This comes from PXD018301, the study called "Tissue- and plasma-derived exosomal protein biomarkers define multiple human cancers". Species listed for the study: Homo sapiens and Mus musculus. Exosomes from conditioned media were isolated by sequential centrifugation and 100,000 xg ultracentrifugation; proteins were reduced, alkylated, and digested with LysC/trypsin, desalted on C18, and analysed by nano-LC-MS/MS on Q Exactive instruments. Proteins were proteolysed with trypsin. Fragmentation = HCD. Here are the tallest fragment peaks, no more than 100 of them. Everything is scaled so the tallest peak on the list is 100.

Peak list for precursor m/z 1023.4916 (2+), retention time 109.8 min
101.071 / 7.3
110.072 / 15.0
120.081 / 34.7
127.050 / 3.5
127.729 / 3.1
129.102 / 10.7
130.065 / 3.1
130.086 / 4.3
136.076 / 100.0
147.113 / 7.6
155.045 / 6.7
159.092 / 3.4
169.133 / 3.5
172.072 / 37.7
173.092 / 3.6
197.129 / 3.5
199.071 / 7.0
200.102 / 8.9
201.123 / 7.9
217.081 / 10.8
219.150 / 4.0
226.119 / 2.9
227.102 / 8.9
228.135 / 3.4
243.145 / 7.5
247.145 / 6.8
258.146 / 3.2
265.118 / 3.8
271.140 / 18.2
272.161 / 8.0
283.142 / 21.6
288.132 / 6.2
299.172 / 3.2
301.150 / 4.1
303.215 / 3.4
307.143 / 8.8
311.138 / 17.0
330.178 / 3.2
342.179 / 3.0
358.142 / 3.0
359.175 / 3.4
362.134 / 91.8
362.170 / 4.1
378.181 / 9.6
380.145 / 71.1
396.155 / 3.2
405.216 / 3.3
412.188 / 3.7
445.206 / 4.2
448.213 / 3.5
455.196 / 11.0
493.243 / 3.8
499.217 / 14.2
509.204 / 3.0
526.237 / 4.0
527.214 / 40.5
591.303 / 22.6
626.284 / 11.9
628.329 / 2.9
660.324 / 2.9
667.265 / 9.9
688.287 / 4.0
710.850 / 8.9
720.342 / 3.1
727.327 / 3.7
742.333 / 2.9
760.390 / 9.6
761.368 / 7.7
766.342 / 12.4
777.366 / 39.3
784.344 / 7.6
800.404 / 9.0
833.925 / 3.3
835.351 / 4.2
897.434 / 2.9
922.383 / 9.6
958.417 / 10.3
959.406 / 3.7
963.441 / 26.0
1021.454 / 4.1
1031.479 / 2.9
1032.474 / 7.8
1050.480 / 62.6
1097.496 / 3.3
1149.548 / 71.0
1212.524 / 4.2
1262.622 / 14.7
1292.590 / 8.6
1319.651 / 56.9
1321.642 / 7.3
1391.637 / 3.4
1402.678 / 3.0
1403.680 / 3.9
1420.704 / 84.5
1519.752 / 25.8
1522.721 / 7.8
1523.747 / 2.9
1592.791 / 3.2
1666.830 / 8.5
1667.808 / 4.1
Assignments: 120.081 imm. F, 129.102 y1-H2O, 130.086 y1-NH3, 136.076 imm. Y, 147.113 y1, 159.092 imm. W, 199.071 b2-H2O, 201.123 internal VT, 217.081 b2, 219.150 internal FV-CO, 247.145 internal FV, 258.146 internal VTG, 265.118 internal TY, 272.161 internal TGI, 283.142 internal YF-CO, 303.215 y2, 311.138 internal YF, 362.134 b3-H2O, 380.145 b3, 405.216 internal FVTG, 412.188 internal TYF, 499.217 a4, 509.204 b4-H2O, 527.214 b4, 591.303 y5, 626.284 b5, 660.324 y12(2+), 710.850 y13(2+), 720.342 y6, 727.327 b6, 760.390 y14(2+), 766.342 b7-H2O, 777.366 y7, 784.344 b7, 833.925 y15(2+), 897.434 b8, 963.441 y8, 1032.474 y9-H2O, 1050.480 y9, 1149.548 y10, 1262.622 y11, 1319.651 y12, 1402.678 y13-H2O, 1403.680 y13-NH3, 1420.704 y13, 1519.752 y14, 1666.830 y15
Proposed sequence: DTYFVTGIVSWGEGC[Carbamidomethyl]ARK (99%)
Molecular formula: C91H136N24O28S | Precursor mass error: +0.5 ppm | Matched intensity: 75% | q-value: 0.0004 | Protein match: Coagulation factor X (F10, P00742)